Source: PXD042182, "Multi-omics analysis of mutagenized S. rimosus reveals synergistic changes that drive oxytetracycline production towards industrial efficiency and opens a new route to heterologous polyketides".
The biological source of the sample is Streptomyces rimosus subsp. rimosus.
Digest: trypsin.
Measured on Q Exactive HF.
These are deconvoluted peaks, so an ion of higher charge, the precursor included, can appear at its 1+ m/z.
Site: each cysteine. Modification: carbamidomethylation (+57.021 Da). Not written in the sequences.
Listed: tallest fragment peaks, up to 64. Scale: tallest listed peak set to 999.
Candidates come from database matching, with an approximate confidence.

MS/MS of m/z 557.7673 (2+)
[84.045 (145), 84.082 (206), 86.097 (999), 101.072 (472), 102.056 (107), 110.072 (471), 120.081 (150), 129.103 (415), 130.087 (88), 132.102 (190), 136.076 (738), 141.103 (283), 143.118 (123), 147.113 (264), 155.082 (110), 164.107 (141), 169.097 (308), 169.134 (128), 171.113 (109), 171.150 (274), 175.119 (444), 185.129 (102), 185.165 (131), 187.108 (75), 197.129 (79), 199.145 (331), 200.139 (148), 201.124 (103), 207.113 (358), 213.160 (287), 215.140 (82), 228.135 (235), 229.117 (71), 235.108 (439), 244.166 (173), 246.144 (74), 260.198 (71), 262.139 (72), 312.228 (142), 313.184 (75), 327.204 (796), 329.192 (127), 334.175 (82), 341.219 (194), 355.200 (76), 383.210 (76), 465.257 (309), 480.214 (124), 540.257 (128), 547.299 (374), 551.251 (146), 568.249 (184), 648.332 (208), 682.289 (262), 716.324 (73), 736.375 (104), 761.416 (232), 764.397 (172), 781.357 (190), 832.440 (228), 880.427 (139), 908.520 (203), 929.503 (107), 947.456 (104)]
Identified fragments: {"Y immonium": 136.076, "b2": 235.108, "y1-H2O": 129.103, "a2": 207.113, "y1": 147.113, "y6": 682.289, "K-NH3 immonium": 84.082, "y7": 781.357, "y5": 551.251, "y8": 880.427, "y4": 480.214, "y1-NH3": 130.087, "b3": 334.175, "y2": 262.139}
Interpretation: YAVVMASMDK, 0.99
PTMs: none
Formula: C48H79N11O15S2
Calculated monoisotopic mass: 1113.5199 Da
Matched intensity: 25%
Backbone bonds with an ion: 7 of 9
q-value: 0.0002
Protein match: Lactonase, 7-bladed beta-propeller (SRIMR7_34160, A0ABY3ZA52)
Position in protein: 175-184
Species: Streptomyces rimosus
Neutral mass: 1113.520 Da